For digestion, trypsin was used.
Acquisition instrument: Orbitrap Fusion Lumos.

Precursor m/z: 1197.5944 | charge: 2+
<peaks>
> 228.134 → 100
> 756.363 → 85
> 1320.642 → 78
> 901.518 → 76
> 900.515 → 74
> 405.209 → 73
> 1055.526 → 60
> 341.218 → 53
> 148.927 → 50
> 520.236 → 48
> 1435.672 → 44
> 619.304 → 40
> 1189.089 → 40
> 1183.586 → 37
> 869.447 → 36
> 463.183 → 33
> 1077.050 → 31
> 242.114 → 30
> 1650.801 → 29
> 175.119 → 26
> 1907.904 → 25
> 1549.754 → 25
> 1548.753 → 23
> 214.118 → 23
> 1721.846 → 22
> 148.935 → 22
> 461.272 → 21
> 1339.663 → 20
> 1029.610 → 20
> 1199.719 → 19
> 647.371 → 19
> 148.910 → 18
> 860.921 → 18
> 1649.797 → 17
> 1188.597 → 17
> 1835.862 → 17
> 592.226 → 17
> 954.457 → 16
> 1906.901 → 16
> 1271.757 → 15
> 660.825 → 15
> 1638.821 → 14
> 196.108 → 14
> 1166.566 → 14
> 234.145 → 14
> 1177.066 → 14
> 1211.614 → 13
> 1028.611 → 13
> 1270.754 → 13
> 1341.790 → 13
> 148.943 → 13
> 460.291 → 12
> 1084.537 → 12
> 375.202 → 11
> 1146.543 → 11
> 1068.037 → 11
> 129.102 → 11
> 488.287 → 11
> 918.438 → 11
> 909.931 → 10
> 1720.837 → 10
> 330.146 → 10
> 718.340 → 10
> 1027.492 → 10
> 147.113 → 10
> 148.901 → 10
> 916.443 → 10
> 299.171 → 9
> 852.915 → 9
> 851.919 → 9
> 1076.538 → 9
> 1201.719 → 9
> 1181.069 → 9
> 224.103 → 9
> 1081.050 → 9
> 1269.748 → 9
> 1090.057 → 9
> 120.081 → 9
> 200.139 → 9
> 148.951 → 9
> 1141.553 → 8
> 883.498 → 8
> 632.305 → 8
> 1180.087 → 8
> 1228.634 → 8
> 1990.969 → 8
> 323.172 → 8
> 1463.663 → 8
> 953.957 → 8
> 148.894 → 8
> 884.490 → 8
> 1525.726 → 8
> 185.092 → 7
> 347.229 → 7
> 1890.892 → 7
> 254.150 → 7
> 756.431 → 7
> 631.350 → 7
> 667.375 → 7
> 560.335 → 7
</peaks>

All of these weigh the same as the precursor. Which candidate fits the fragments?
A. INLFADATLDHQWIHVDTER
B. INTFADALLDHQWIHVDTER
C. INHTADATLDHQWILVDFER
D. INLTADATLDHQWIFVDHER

It's A: INLFADATLDHQWIHVDTER.

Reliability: 0.99
Marked peaks: 120.081: imm(F), 175.119: y1, 200.139: a2, 228.134: b2, 341.218: b3, 375.202: int NLF, 405.209: y3, 460.291: a4, 488.287: b4, 520.236: y4, 619.304: y5, 660.825: y10(2+), 718.340: y11(2+), 756.363: y6, 851.919: y14-H2O(2+), 860.921: y14(2+), 869.447: y7, 909.931: y15-NH3(2+), 918.438: y15(2+), 953.957: y16(2+), 954.457: y16(2+) iso1, 1027.492: y17(2+), 1055.526: y8, 1166.566: y9-NH3, 1183.586: y9, 1188.597: precursor-H2O(2+), 1189.089: precursor-NH3(2+), 1211.614: b11, 1320.642: y10, 1339.663: b12, 1435.672: y11, 1548.753: y12, 1549.754: y12 iso1, 1638.821: b14, 1649.797: y13, 1650.801: y13 iso1, 1720.837: y14, 1835.862: y15, 1906.901: y16, 1907.904: y16 iso1